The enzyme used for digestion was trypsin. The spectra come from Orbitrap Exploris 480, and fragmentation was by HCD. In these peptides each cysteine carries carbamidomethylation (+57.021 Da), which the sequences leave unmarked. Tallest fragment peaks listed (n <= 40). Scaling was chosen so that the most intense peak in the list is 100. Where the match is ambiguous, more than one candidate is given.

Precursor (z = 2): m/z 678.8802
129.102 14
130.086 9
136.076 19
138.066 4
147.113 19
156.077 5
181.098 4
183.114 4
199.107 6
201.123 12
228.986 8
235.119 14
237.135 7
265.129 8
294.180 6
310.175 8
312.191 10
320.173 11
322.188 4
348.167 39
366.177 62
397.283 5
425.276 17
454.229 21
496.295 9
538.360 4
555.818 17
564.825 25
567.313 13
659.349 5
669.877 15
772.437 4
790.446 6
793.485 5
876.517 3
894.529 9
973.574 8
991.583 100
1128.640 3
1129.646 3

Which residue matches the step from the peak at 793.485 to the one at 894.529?
Gap 101.044: threonine (T), residue mass 101.048.

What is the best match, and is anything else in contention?
EVHPTIIISGYK (confidence 99%)

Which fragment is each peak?
* 991.583 = y9
* 366.177 = b3
* 348.167 = b3-H2O
* 564.825 = y10^2
* 454.229 = y4
* 147.113 = y1
* 136.076 = imm Y
* 425.276 = PTII internal
* 555.818 = y10-H2O^2
* 669.877 = precursor-H2O^2
* 235.119 = HP internal
* 129.102 = y1-H2O
* 567.313 = y5
* 201.123 = a2
* 312.191 = PTI internal
* 894.529 = y8
* 496.295 = y9^2
* 130.086 = y1-NH3
* 310.175 = y2
* 973.574 = y9-H2O
* 237.135 = VH internal
* 294.180 = PTI-H2O internal
* 790.446 = b7
* 199.107 = PT internal
* 793.485 = y7
* 659.349 = b6-H2O
* 538.360 = PTIII internal
* 772.437 = b7-H2O
* 181.098 = PT-H2O internal
* 876.517 = y8-H2O
* 1129.646 = y10 13C
* 1128.640 = y10

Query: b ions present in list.
b3 and b7.

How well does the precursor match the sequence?
Calculation gives m/z 678.8797, hence an error of +0.7 ppm.